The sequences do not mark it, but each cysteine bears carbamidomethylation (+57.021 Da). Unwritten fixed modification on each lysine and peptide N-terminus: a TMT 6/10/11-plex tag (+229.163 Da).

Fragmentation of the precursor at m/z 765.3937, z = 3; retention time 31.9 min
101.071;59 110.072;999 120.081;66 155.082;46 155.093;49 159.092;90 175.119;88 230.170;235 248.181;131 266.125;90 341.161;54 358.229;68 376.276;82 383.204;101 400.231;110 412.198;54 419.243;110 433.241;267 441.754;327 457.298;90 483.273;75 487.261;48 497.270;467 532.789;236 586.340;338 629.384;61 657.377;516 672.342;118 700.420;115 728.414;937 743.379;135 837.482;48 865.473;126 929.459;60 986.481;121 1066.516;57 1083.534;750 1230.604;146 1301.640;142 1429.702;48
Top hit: GAVEAAHQAFPGWAGQSPGAR, probability 0.99
PTMs: only the fixed ones; Formula: C99[13C]4H153N30[15N]O29; Intensity explained: 90%; Cleavages seen: 16 of 20; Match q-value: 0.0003
Fragment ions: H immonium at 110.072, b6 at 728.414, y11 at 1083.534, b5 at 657.377, b8 2+ at 497.270, b4 at 586.340, b7 2+ at 433.241, b9 2+ at 532.789, whole tag at 230.170, y12 at 1230.604, y13 at 1301.640, y8 at 743.379, b7 at 865.473, y10 at 986.481, y7 at 672.342, a6 at 700.420, y4 at 400.231, y4-NH3 at 383.204, W immonium at 159.092, b3 at 457.298, internal HQ at 266.125, y1 at 175.119, b2 at 358.229, F immonium at 120.081, a5 at 629.384, y9 at 929.459, Q immonium at 101.071, y11-NH3 at 1066.516, internal PGWA at 412.198, internal PGW at 341.161, y14 at 1429.702, y5 at 487.261, a7 at 837.482, internal PG at 155.082

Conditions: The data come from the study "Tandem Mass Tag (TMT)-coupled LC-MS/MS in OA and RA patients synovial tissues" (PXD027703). The sample analysed here came from Homo sapiens. Experimental condition: run type: fraction series; material: synovial tissue; mixed groups: rheumatoid arthritis pools and osteoarthritis pools; extract: high pH reversed-phase peptide fraction. The digestion used trypsin. Spectra were recorded on Q Exactive using HCD fragmentation.